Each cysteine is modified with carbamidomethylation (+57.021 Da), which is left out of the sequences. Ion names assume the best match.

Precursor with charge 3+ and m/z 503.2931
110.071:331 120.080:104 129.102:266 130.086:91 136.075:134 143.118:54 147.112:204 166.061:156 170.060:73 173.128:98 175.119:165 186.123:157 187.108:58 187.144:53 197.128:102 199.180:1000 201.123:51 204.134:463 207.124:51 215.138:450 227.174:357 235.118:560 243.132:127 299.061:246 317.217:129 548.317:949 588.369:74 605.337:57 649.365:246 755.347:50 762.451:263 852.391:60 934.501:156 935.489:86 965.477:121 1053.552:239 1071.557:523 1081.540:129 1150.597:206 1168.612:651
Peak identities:
147.112 y1 +K
204.134 y2 +G
317.217 y3 +I
588.369 y6 +GTL
934.501 y9 +SQM
1071.557 y10 +H
1168.612 y11 +P
227.174 b2 +LL
129.102 y1-H2O
130.086 y1-NH3
186.123 y2-H2O
187.108 y2-NH3
1053.552 y10-H2O
1150.597 y11-H2O
199.180 a2
187.144 internal TL-CO
197.128 internal TL-H2O
207.124 internal PH-CO
215.138 internal TL
235.118 internal PH
110.071 imm H
Ranking:
- LLIPHSQMGTLIGK (confidence 99%)
Elemental formula: C68H118N18O18S | Explained intensity: 66% | Source protein: Hek2 protein (DASC09_054000, A0AAV5QV56) | Residues: 133-146 | Stretches of unproven order: S6-M8, G9-L11

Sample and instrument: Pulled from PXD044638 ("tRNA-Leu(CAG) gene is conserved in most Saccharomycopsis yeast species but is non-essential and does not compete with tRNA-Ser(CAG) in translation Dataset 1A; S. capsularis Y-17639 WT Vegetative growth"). The sample derives from Saccharomycopsis capsularis. Experimental condition: strain: NRRL Y-17639; genotype: wild type; material: cells; medium: YPD agar; time: vegetative growth, 3 days. Cleavage enzyme: trypsin. What were the spectra measured on? Q Exactive. Processing: isotope clusters collapsed and converted to charge 1; other peaks left as measured.